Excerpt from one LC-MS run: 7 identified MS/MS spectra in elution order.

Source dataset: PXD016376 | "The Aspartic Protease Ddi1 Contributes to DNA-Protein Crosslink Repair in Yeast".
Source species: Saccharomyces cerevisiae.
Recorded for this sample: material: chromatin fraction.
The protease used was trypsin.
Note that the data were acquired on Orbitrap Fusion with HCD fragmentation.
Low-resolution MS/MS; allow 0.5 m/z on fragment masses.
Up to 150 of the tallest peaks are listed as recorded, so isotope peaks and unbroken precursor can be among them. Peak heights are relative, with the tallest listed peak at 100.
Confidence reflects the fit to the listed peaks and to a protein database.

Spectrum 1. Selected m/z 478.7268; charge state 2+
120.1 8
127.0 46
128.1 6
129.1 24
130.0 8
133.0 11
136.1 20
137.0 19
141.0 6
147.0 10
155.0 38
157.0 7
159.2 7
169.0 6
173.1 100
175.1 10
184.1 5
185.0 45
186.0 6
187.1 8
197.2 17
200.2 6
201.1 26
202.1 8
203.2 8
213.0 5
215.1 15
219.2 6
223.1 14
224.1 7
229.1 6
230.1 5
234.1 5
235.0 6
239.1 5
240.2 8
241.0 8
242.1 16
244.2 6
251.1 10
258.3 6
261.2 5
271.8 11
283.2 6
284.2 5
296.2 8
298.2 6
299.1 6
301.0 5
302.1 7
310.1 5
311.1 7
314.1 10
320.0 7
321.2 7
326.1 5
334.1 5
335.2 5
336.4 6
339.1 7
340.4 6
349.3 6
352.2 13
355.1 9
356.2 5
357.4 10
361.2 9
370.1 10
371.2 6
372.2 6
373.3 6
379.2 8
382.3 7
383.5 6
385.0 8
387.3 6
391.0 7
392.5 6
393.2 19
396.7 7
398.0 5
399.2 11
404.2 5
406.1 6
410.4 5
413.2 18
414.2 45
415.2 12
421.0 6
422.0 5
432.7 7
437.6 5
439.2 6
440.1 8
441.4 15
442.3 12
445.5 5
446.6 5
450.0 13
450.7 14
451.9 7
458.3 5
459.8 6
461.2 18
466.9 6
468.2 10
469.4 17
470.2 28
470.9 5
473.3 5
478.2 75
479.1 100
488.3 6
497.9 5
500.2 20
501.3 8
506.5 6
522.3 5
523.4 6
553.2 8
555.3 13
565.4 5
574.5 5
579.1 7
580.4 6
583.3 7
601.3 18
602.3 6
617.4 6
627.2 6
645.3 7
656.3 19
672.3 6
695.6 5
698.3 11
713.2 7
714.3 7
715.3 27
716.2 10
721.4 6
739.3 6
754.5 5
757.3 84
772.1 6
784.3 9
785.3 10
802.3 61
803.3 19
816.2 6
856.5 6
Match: GPSNTWER[+10.0083]
Posterior probability: 99%
Peak identities:
ion	m/z
y6	802.3
a2	127.0
y1	185.0
b2	155.0
y5	715.3
y3	500.2
y6 isotope	803.3
y4	601.3
b3	242.1
y5-NH3	698.3
y5 isotope	716.2
y2	314.1
y6-NH3	785.3
y6-H2O	784.3
y3 isotope	501.3
b5-NH3	440.1
y4-H2O	583.3
b4-NH3	339.1
y4 isotope	602.3
b5-H2O	439.2

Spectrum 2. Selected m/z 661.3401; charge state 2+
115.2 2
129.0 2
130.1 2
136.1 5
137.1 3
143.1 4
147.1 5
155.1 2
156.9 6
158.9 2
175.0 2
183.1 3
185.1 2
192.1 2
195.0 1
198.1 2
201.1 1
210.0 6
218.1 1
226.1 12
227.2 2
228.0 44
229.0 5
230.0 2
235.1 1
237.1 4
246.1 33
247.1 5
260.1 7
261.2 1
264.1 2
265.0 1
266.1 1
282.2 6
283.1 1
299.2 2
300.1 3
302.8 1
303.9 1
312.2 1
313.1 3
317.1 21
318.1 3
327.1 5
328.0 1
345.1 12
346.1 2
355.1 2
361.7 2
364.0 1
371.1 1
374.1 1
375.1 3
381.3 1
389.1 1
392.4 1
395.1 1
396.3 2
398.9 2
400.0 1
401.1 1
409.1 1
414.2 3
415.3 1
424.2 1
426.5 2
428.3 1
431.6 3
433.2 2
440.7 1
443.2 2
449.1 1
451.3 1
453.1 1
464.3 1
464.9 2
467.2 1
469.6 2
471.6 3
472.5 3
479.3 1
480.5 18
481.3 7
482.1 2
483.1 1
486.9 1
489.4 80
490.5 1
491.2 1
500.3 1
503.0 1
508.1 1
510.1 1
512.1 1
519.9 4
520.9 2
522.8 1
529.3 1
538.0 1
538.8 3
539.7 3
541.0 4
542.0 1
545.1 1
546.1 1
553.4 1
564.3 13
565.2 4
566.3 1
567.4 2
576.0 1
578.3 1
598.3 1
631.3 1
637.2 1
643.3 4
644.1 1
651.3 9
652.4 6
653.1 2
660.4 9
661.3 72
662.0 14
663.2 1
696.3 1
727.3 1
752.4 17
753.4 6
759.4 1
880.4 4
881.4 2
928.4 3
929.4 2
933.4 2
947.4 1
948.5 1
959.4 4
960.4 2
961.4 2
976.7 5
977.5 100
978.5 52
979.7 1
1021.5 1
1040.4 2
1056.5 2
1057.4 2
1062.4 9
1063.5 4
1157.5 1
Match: SSAVPQTSPGQPR[+10.0083]
Posterior probability: 99%
Peak identities:
ion	m/z
y9	977.5
y9 2+	489.4
y9 isotope	978.5
b3-H2O	228.0
b3	246.1
a4	317.1
y9-H2O 2+	480.5
y7	752.4
y5	564.3
b4	345.1
y6	651.3
y7 isotope	753.4
y2	282.2
b4-H2O	327.1
a2	147.1
y8	880.4
y5 isotope	565.2
y9-H2O	959.4
a5	414.2
y10 2+	538.8
b2	175.0
y8 isotope	881.4

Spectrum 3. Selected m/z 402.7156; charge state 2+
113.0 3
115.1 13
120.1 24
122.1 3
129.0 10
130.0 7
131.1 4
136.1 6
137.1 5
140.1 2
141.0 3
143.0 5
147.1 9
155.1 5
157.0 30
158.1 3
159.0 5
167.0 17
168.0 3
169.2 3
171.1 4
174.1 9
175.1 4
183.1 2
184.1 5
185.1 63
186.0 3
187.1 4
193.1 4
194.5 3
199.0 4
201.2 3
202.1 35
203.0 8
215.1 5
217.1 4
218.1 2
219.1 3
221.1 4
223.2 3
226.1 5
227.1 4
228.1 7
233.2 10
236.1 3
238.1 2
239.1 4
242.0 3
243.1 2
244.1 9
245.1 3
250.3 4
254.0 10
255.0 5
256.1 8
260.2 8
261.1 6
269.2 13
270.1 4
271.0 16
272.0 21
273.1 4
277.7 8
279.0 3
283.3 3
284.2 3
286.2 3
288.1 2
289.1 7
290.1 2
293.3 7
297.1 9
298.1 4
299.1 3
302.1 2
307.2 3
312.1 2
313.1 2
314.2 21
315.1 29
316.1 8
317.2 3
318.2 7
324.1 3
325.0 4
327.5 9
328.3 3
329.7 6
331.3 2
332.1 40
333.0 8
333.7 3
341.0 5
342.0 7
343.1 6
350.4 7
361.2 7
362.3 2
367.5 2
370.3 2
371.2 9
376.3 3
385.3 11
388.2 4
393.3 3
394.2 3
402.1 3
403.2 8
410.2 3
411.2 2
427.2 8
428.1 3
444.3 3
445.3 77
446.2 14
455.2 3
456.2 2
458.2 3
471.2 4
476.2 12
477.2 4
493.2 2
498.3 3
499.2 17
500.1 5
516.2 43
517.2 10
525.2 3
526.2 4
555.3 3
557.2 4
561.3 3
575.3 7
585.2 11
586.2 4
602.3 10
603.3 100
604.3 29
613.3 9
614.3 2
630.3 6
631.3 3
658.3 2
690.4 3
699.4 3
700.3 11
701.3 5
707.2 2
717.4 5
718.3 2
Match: SNSALFR[+10.0083]
Posterior probability: 99%
Peak identities:
ion	m/z
y5	603.3
y3	445.3
y1	185.1
y4	516.2
y2	332.1
b2	202.1
y5 isotope	604.3
y2-NH3	315.1
imm. F	120.1
b3-NH3	272.0
y2-H2O	314.2
y1-H2O	167.0
b3-H2O	271.0
y3 isotope	446.2
y6-NH3	700.3
b6-H2O	602.3
y4 isotope	517.2
a2	174.1
y3-H2O	427.2
b3	289.1
y6	717.4
y6-NH3 isotope	701.3
b5-H2O	455.2
y6-H2O	699.4
y6 isotope	718.3

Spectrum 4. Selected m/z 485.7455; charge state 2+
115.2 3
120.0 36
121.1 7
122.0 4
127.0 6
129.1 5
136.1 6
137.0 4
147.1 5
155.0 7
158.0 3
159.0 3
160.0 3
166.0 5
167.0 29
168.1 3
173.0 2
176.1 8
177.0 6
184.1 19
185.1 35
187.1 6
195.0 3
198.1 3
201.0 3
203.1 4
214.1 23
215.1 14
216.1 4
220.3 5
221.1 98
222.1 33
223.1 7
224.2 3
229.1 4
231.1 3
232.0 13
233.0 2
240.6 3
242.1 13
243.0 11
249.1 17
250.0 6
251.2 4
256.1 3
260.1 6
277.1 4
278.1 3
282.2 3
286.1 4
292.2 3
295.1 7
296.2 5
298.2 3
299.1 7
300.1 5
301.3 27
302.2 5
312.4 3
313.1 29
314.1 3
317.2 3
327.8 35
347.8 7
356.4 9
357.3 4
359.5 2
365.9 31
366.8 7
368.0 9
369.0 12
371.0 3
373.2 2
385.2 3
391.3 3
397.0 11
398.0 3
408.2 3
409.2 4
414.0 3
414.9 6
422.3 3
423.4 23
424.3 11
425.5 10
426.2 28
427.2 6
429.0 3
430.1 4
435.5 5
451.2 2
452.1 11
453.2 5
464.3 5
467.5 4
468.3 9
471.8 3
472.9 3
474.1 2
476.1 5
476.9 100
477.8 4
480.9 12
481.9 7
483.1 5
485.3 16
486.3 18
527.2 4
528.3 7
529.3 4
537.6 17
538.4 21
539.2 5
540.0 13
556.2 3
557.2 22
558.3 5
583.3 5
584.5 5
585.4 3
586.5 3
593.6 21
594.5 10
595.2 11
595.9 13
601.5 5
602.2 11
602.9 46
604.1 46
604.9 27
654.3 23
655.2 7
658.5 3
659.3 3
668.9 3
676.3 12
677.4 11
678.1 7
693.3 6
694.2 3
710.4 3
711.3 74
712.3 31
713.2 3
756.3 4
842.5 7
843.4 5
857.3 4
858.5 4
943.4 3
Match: QMGPMIQR[+10.0083]
Posterior probability: 99%
Peak identities:
ion	m/z
p-H2O 2+	476.9
y6	711.3
y1	185.1
y5 2+	327.8
y6 isotope	712.3
y1-H2O	167.0
y2	313.1
y3	426.2
y5	654.3
y4	557.2
a2	232.0
b2-H2O	242.1
y6 2+	356.4
y2-H2O	295.1
b3-H2O	299.1
y5 isotope	655.2
b2	260.1
y3 isotope	427.2
y4 isotope	558.3
y3-NH3	409.2
b4	414.0

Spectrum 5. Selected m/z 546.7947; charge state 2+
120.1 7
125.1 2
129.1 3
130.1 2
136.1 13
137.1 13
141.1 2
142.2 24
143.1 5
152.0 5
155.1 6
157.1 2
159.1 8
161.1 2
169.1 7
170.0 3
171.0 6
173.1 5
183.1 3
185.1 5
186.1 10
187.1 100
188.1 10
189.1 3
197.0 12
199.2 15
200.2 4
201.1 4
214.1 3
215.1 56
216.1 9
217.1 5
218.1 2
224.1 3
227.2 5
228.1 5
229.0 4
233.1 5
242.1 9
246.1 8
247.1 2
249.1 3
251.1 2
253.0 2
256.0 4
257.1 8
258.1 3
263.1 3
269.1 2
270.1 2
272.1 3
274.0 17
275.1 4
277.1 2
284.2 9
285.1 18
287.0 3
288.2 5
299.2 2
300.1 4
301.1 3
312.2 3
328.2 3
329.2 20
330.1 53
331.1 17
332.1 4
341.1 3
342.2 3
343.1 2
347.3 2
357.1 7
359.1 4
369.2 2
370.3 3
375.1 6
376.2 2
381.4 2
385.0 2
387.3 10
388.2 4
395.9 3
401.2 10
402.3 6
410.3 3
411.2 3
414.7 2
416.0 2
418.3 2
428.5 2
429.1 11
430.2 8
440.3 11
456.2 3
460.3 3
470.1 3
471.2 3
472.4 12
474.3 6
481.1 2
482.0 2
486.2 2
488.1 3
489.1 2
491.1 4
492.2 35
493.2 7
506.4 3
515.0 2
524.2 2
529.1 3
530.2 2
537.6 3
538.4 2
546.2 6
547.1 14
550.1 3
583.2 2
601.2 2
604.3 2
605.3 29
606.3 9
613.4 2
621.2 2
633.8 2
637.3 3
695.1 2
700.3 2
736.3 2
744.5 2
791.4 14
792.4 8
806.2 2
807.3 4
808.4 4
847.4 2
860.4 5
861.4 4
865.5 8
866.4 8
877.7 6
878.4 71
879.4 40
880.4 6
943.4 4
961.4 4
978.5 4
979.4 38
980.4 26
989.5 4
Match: ITSWIYSSK[+8.0142]
Posterior probability: 99%
Peak identities:
ion	m/z
a2	187.1
y7	878.4
b2	215.1
y7 isotope	879.4
y8	979.4
y4	492.2
y5	605.3
y8 isotope	980.4
y3	329.2
b3-NH3	285.1
a3	274.0
y6	791.4
y1-H2O	137.1
imm. Y	136.1
b2-H2O	197.0
y6-H2O 2+	387.3
y2	242.1
b3-H2O	284.2
y5 isotope	606.3
imm. W	159.1
y6 isotope	792.4
y4 isotope	493.2
y1	155.1
y7-H2O	860.4
y8-H2O	961.4
y3-NH3	312.2
b4	488.1
y2-H2O	224.1
b5-H2O	583.2
b5	601.2

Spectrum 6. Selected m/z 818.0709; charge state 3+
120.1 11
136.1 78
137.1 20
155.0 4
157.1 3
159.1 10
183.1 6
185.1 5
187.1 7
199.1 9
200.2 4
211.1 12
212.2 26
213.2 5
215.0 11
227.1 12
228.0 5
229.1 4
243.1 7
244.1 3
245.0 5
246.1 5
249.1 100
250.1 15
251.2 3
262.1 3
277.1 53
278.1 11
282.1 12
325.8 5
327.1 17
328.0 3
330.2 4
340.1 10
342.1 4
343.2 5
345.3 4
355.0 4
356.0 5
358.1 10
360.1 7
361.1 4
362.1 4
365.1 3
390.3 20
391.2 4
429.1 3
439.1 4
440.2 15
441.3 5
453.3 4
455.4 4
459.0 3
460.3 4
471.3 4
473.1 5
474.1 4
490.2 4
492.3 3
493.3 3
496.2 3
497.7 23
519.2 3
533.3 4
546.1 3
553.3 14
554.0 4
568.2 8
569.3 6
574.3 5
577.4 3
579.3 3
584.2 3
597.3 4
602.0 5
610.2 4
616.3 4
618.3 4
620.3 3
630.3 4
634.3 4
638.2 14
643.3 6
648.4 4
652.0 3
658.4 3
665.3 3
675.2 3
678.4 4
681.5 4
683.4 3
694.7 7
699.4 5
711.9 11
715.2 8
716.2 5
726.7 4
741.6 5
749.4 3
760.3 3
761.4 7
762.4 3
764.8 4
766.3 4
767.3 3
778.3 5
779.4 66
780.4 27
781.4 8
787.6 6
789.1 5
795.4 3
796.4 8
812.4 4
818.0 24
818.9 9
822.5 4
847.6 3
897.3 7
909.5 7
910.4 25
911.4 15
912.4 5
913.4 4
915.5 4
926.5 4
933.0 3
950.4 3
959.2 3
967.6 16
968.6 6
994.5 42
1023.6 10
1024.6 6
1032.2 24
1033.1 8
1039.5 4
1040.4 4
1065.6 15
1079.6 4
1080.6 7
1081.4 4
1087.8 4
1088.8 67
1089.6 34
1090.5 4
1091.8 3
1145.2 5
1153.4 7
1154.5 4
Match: YLLEDDEWK[+8.0142]NDIMPEILDGK[+8.0142]
Posterior probability: 99%
Peak identities:
ion	m/z
a2	249.1
imm. Y	136.1
y18 2+	1088.8
y7	779.4
b2	277.1
y7 isotope	780.4
y2	212.2
y8 or y15 2+	910.4
y17 2+	1032.2
y7 2+ or b3	390.3
y3	327.1
y16 2+	967.6
y4	440.2
y5	553.3
y9	1023.6
imm. W	159.1
y9 isotope	1024.6
y4 isotope	441.3
b5	634.3
b5-H2O	616.3
b6	749.4
b4	519.2

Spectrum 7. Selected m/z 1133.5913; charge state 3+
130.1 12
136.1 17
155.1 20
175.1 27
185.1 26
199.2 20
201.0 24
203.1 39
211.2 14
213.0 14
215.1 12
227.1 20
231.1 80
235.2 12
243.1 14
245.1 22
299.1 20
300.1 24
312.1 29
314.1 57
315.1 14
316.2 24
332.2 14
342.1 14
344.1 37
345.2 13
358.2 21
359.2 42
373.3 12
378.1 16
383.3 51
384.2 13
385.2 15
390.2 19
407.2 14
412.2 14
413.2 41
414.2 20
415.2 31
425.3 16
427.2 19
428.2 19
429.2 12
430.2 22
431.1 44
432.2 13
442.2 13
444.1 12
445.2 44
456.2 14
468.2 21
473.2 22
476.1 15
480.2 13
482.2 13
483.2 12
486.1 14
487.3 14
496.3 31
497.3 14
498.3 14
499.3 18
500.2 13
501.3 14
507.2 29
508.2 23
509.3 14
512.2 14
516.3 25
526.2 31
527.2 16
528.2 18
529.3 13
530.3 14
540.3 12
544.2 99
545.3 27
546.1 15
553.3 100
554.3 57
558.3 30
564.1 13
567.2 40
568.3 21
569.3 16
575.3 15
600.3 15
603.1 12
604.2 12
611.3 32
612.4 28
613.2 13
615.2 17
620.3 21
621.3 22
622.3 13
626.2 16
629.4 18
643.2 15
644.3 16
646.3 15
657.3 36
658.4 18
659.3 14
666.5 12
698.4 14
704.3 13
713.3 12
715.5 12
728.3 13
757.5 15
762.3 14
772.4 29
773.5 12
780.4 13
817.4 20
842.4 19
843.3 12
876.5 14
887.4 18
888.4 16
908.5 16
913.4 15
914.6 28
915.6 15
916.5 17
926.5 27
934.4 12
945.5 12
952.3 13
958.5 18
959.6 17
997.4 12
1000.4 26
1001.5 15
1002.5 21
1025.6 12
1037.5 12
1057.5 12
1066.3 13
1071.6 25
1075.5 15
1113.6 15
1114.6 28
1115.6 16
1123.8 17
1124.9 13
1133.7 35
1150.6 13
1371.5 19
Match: VMIAEIPTLAIDSVEVETNTTVLADEFIAHR at M+1
Posterior probability: 99%
Peak identities:
ion	m/z
b5	544.2
b2	231.1
y3	383.3
a2	203.1
b3	344.1
b6	657.3
y4	496.3
b4	415.2
b5-H2O	526.2
y2	312.1
y6	772.4
b21 2+ or y20-H2O 2+	1114.6
b5 isotope	545.3
y1	175.1
y9	1071.6
a3	316.2
y8	958.5
y7	887.4
b6 isotope	658.4
y20 2+	1123.8
y16 2+	908.5
b2-H2O	213.0
y4 isotope	497.3
y3 isotope	384.2
y19 2+	1066.3
y6 isotope	773.5